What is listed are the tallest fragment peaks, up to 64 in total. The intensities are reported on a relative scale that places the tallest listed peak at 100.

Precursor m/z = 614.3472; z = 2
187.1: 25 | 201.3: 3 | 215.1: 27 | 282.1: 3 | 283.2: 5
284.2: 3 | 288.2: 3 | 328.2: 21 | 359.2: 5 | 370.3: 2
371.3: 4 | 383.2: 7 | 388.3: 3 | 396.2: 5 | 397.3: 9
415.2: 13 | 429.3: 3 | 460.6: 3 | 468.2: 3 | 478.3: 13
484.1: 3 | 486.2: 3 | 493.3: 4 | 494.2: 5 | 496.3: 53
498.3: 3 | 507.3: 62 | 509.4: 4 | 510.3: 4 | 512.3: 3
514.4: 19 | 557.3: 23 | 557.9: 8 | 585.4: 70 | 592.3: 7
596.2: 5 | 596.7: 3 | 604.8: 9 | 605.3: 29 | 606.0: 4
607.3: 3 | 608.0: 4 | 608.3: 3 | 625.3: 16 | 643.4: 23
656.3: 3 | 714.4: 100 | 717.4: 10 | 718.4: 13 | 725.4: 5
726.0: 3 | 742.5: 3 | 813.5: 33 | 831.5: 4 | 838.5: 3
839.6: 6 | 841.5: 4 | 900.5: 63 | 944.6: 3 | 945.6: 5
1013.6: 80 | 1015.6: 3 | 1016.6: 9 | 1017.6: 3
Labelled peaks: 288.2 y_2 +LR, 359.2 y_3 +A, 585.4 y_5 +PE, 714.4 y_6 +E, 813.5 y_7 +V, 900.5 y_8 +S, 1013.6 y_9 +L, 507.3 y_9²⁺, 215.1 b_2 +TI, 328.2 b_3 +L, 415.2 b_4 +S, 514.4 b_5 +V, 643.4 b_6 +E, 397.3 b_4-H2O, 496.3 b_5-H2O, 625.3 b_6-H2O, 187.1 a_2, 841.5 a_8, 605.3 precursor-H2O²⁺
Sequence: TILSVEPEALR
Certainty: 99%
Other contenders: none in contention
Intensity explained: 74%
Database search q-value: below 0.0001
Taxon: Prymnesium parvum
Residues whose order the peaks leave open: T1-I2, P7-E8, L10-R11

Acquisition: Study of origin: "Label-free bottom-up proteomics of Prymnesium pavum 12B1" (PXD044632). Species sampled: Prymnesium parvum. Sample conditions: strain: 12B1; material: lyophilized cell pellet; extract: tryptic peptides (urea/SDS lysate). The sample was digested using trypsin. Which instrument and fragmentation? Orbitrap Fusion and CID. The fragment scans are low resolution (about ±0.5 m/z).